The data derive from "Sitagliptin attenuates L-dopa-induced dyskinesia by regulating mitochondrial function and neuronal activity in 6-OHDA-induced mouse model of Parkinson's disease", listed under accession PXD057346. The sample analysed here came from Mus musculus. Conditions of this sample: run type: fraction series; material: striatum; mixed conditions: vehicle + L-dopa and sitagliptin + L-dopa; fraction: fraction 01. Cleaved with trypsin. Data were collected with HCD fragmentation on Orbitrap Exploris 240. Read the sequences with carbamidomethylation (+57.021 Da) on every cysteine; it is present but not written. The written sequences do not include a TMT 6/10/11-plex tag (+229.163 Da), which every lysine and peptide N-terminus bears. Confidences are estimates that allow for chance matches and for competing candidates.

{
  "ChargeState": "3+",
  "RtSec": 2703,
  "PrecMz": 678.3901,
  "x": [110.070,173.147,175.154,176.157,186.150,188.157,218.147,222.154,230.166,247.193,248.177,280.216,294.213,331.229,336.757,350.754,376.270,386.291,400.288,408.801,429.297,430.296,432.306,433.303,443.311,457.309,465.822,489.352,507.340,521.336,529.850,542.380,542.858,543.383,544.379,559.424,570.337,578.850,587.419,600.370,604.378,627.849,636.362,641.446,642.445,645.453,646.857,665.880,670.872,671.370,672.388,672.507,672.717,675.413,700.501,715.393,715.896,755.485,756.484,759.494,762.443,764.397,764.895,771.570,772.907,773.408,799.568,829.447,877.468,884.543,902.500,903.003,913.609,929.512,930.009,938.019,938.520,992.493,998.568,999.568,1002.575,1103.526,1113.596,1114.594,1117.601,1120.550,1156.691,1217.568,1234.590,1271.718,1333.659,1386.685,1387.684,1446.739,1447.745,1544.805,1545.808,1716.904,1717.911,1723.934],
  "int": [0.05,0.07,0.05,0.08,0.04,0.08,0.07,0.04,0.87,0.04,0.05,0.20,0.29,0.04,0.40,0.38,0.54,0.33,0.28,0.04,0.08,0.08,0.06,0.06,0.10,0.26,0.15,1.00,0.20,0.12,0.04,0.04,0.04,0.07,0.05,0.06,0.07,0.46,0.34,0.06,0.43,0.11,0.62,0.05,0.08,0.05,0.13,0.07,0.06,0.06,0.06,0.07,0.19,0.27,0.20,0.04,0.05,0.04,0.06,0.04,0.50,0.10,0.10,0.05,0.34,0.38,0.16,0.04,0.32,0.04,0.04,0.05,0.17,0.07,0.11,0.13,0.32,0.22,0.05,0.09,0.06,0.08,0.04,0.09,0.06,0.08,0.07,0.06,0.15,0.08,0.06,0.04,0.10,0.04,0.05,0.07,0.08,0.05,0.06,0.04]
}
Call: KLVNQDDSADLK [high]
Monoisotopic mass: 2032.1773 Da
Precursor mass error: -14.2 ppm
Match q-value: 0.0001
From protein: Microtubule cross-linking factor 1 (Mtcl1, Q3UHU5)
Residues: 487-498
Precursor neutral mass: 2032.148 Da
Annotation:
230.166  tag ion
294.213  b(1)^2
350.754  b(2)^2
376.270  y(1)
400.288  b(3)^2
457.309  b(4)^2
489.352  y(2)
521.336  b(5)^2
559.424  a(1)
570.337  b(6)-NH3^2
578.850  b(6)^2
587.419  b(1)
604.378  y(3)
627.849  b(7)-NH3^2
636.362  b(7)^2
670.872  b(8)-H2O^2
671.370  b(8)-NH3^2
672.388  precursor-H2O^3
672.507  a(2)
672.717  precursor-NH3^3
675.413  y(4)
700.501  b(2)
715.393  b(9)^2
715.896  b(9)^2 isotope
762.443  y(5)
764.397  b(10)-NH3^2
764.895  b(10)-NH3^2 isotope
771.570  a(3)
772.907  b(10)^2
773.408  b(10)^2 isotope
799.568  b(3)
829.447  b(11)^2
877.468  y(6)
913.609  b(4)
992.493  y(7)
1103.526  y(8)-NH3
1120.550  y(8)
1156.691  b(6)
1217.568  y(9)-NH3
1234.590  y(9)
1271.718  b(7)
1333.659  y(10)
1446.739  y(11)
1447.745  y(11) isotope
1544.805  b(10)
1545.808  b(10) isotope